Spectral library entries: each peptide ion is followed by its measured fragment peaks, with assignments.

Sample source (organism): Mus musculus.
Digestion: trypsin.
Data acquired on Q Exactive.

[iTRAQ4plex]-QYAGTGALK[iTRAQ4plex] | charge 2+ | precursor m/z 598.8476
[145.108 52] "intact tag"
[162.134 7]
[175.119 12]
[228.183 7]
[245.173 22] "a_1"
[273.168 65] "b_1"
[288.203 5]
[291.215 100] "y_1"
[388.269 6]
[402.701 8]
[403.203 8]
[404.299 49] "y_2"
[408.237 7] "a_2"
[420.236 5]
[436.231 23] "b_2"
[475.336 17] "y_3"
[479.274 6] "a_3"
[507.269 21] "b_3"
[532.358 36] "y_4"
[543.220 5]
[564.290 11] "b_4"
[589.841 7] "precursor-H2O++"
[590.336 30] "precursor-NH3++"
[633.406 19] "y_5"
[647.327 6] "b_5-H2O"
[672.417 6] "y_6-H2O"
[690.427 55] "y_6"
[704.347 8] "b_6-H2O"
[722.360 12] "b_6"
[761.465 49] "y_7"
[793.397 17] "b_7"
[824.909 5]
[906.507 6]
[924.528 53] "y_8"
[980.468 5]
[1017.552 5]
[1034.577 16]
[1035.562 38]
[1051.501 12]
[1052.590 48]
P(correct): 0.99

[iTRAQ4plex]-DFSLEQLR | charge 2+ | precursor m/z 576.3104
[101.071 10] "imm Q"
[110.071 22]
[120.081 12] "imm F"
[136.076 10]
[145.108 19] "intact tag"
[158.093 13] "y_1-NH3"
[175.119 39] "y_1"
[188.151 24]
[203.139 11]
[212.103 13]
[260.136 43] "b_1"
[291.215 56]
[357.262 14]
[358.266 16]
[388.268 38]
[404.299 10]
[416.262 23] "y_3"
[429.260 11]
[429.760 17]
[430.262 18]
[456.331 18]
[457.334 27]
[461.321 45]
[475.264 11]
[476.227 15] "b_3-H2O"
[494.237 19] "b_3"
[526.355 10]
[544.366 13]
[545.305 14] "y_4"
[589.310 12] "b_4-H2O"
[607.321 12] "b_4"
[627.404 10]
[628.407 13]
[658.389 14] "y_5"
[736.364 20] "b_5"
[745.421 31] "y_6"
[858.517 12]
[859.518 13]
[892.489 69] "y_7"
[1007.516 100]
P(correct): 0.99

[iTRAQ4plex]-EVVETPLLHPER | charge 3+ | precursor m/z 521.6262
[110.071 71] "imm H"
[120.081 18]
[136.076 19]
[145.108 30] "intact tag"
[158.092 12] "y_1-NH3"
[159.092 14]
[175.119 75] "y_1"
[183.149 14] "int. PL-CO"
[211.144 11] "int. PL"
[246.156 14] "a_1"
[269.640 20] "y_4++"
[274.152 23] "b_1"
[276.167 13]
[291.215 74]
[305.160 14]
[373.220 43] "b_2"
[384.187 21] "y_3-NH3"
[401.214 100] "y_3"
[422.256 20]
[444.293 19] "a_3"
[472.289 49] "b_3"
[494.237 13]
[507.268 16]
[535.340 11]
[538.273 57] "y_4"
[601.332 57] "b_4"
[604.324 21]
[651.358 52] "y_5"
[658.351 13]
[684.370 48] "b_5-H2O"
[695.389 14]
[702.380 54] "b_5"
[741.381 13]
[764.441 21] "y_6"
[826.462 17]
[861.494 29] "y_7"
[897.438 12]
[897.520 25]
[898.503 12]
[912.515 11] "b_7"
P(correct): 0.99

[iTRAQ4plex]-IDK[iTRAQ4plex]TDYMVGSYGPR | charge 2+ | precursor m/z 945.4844
[136.076 20] "imm Y"
[145.108 47] "intact tag"
[175.119 22] "y_1"
[215.114 11]
[228.182 18]
[255.145 33] "y_2-NH3"
[258.192 11] "b_1"
[272.171 13] "y_2"
[291.215 34]
[311.139 11]
[312.166 43] "y_3-NH3"
[329.192 16] "y_3"
[362.251 11]
[373.220 21] "b_2"
[431.249 26]
[475.228 11] "y_4-NH3"
[489.278 26] "int. DK[iTRAQ4plex]T"
[492.258 14] "y_4"
[512.782 21]
[578.301 14] "b_7++"
[604.307 16] "int. DK[iTRAQ4plex]TD"
[617.422 11] "a_3"
[636.311 23] "y_6"
[645.417 17] "b_3"
[717.392 13]
[728.459 12] "b_4-H2O"
[735.377 16] "y_7"
[759.380 29] "y_12++"
[861.493 63] "b_5"
[866.419 22] "y_8"
[996.566 12] "a_6"
[1011.485 15]
[1024.557 23] "b_6"
[1029.482 100] "y_9"
[1144.507 33] "y_10"
[1155.592 18] "b_7"
[1245.559 24] "y_11"
[1373.651 18]
[1517.756 13] "y_12"
[1745.859 20]
P(correct): 0.99